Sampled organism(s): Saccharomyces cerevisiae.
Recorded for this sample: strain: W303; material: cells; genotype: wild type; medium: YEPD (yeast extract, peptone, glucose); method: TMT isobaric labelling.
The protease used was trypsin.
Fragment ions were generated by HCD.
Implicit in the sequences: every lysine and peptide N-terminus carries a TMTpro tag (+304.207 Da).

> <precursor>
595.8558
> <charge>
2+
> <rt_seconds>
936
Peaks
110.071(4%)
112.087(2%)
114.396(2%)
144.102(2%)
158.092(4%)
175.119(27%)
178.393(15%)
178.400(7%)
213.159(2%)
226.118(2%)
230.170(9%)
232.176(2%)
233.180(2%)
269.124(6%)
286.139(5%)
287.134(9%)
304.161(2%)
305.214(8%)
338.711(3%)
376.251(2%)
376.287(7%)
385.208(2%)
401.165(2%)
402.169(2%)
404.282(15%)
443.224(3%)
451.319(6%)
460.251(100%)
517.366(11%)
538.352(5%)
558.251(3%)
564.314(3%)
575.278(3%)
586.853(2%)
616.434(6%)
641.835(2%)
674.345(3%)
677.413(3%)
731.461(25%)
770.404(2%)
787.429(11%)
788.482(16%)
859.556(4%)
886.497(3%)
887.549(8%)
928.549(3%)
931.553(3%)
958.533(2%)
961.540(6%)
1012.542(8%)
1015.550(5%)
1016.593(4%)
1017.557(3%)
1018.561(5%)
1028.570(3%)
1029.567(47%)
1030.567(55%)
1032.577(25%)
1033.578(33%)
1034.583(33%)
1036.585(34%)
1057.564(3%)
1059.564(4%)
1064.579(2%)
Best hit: VLVDGVER [confident]
PTMs: only the fixed ones
Error: -1.7 ppm
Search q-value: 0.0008
Organism: Saccharomyces cerevisiae
Observed mass: 1189.697 Da
Peptide ends: one end was not made by the enzyme
Order taken from the database: none
Ions assigned: 112.087 R-NH3 immonium, 158.092 y1-NH3, 175.119 y1, 213.159 internal LV, 286.139 internal GVE, 287.134 y2-NH3, 304.161 y2, 305.214 intact tag, 376.287 a1, 385.208 internal LVDG, 401.165 internal DGVE, 404.282 b1, 443.224 y4-NH3, 460.251 y4, 517.366 b2, 558.251 y5-NH3, 575.278 y5, 586.853 prec-H2O 2+, 616.434 b3, 674.345 y6, 731.461 b4, 770.404 y7-NH3, 787.429 y7, 788.482 b5, 859.556 a6, 887.549 b6, 1016.593 b7